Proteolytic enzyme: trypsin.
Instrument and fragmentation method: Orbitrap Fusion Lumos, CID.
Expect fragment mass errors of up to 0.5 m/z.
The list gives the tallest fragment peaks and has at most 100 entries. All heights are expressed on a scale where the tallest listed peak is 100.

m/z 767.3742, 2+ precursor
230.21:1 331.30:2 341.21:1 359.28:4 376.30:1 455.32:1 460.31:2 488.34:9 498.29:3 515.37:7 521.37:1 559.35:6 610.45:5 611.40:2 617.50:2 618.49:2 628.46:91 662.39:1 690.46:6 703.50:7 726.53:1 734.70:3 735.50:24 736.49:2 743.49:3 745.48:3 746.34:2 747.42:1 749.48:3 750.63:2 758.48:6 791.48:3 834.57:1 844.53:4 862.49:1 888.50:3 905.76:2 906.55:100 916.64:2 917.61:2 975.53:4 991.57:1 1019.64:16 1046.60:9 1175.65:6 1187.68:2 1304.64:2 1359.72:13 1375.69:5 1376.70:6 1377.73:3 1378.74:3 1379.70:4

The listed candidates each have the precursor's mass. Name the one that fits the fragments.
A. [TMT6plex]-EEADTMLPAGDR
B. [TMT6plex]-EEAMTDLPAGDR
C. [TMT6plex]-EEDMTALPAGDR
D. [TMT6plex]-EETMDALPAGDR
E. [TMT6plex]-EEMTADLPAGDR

B: [TMT6plex]-EEAMTDLPAGDR.

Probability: 0.99
Fragment ions: 515.37 y5, 628.46 y6, 743.49 y7, 844.53 y8, 975.53 y9, 1046.60 y10, 1175.65 y11, 359.28 b1, 488.34 b2, 559.35 b3, 690.46 b4, 791.48 b5, 906.55 b6, 1019.64 b7, 1187.68 b9, 1359.72 b11, 498.29 y5-NH3, 610.45 y6-H2O, 888.50 b6-H2O, 331.30 a1, 460.31 a2, 758.48 p-H2O++